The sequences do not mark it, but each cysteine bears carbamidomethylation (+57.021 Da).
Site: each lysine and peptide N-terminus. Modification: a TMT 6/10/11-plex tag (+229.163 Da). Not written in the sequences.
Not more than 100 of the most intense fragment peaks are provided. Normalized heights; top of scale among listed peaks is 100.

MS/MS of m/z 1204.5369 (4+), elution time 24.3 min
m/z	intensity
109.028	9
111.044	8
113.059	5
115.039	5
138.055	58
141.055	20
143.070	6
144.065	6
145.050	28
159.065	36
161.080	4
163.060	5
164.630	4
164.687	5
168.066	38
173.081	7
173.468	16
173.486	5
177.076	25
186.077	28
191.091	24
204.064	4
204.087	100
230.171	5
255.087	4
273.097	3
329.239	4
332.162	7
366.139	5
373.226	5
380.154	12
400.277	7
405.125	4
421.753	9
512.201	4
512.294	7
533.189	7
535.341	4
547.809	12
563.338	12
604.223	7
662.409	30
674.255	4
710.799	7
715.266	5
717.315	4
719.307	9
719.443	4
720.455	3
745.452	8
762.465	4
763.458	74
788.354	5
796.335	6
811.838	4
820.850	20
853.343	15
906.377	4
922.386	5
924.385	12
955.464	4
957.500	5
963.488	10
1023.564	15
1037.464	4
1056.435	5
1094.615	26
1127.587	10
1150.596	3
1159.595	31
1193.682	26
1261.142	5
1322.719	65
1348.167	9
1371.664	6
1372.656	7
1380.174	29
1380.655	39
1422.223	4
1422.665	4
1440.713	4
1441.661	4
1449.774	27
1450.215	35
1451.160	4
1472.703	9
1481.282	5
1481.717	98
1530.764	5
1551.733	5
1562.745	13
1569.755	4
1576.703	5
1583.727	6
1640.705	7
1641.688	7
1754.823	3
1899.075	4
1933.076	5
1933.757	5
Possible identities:
1. VAYVTPYAVEPCM[Oxidation]QALAGGSCN[Glycan:HexNAc7Hex3Fuc1]R selected as M+2, strong
Modifications: oxidation on M13 and an N-glycan of composition HexNAc7Hex3Fuc1 on N22
Monoisotopic mass: 4812.0800 Da
Intensity explained: 51%
Bonds covered: 9 of 22
Protein match: Flagellar associated protein (CHLRE_02g081050v5, A0A2K3E0J7)
Location: 142-164
Organism: Chlamydomonas reinhardtii
Neutral mass: 4814.118 Da (M+2 peak)
Peak annotations: 719.307 y13^2+ | 329.239 b1 | 400.277 b2 | 563.338 b3 | 662.409 b4 | 763.458 b5 | 1023.564 b7 | 1094.615 b8 | 1193.682 b9 | 1322.719 b10 | 710.799 y13-NH3^2+ | 745.452 b5-H2O | 535.341 a3 | 138.055 HexNAc fragment oxonium | 144.065 HexNAc fragment oxonium | 168.066 HexNAc-2H2O oxonium | 186.077 HexNAc-H2O oxonium | 204.087 HexNAc oxonium | 366.139 HexHexNAc oxonium | 512.201 HexHexNAcFuc oxonium | 1380.174 Y0^2+ | 1481.717 Y1^2+ | 332.162 internal PYA | 405.125 internal PCM[Oxidation] | 533.189 internal PCM[Oxidation]Q | 604.223 internal PCM[Oxidation]QA | 230.171 tag ion

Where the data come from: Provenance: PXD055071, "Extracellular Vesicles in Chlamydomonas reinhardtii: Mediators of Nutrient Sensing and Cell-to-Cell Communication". Species of origin: Chlamydomonas reinhardtii. Recorded for this sample: material: extracellular vesicles from culture medium. The proteins were cleaved with trypsin. For these measurements the instrument was Orbitrap Fusion and fragmentation was done by HCD.